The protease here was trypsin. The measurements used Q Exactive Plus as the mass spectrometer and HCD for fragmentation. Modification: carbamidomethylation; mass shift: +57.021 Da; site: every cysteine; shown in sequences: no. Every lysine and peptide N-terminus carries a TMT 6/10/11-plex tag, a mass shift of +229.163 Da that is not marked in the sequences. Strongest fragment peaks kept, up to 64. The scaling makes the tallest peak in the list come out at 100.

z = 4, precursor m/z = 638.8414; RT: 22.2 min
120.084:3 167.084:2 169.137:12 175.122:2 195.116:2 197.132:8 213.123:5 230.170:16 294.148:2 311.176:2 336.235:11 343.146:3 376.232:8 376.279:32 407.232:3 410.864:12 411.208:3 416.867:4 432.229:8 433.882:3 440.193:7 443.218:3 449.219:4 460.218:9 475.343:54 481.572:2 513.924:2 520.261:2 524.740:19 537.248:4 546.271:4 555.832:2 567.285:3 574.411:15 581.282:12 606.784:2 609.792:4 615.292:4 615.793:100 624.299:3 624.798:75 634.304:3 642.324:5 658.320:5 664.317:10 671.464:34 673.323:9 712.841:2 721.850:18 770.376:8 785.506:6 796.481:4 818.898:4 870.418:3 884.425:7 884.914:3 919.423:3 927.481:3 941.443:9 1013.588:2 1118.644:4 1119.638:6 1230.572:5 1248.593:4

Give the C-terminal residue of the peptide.
It is lysine (K).

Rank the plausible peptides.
{"SDSREDEISPPPPMNPVVK": 0.99}

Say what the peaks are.
230.170 is intact tag, 336.235 is y4++, 376.279 is y1, 432.229 is b2, 440.193 is int(PPMN), 460.218 is b6++, 475.343 is y2, 520.261 is int(PPPPM), 524.740 is b7++, 537.248 is int(PPPMN), 555.832 is y8++, 574.411 is y3, 581.282 is b8++, 615.793 is b9-H2O++, 624.798 is b9++, 634.304 is int(PPPPMN), 664.317 is b10-H2O++, 671.464 is y4, 673.323 is b10++, 712.841 is b11-H2O++, 721.850 is b11++, 770.376 is b12++, 785.506 is y5, 818.898 is b13++, 884.425 is b14++, 919.423 is b6, 941.443 is b15++, 1230.572 is b9-H2O, 1248.593 is b9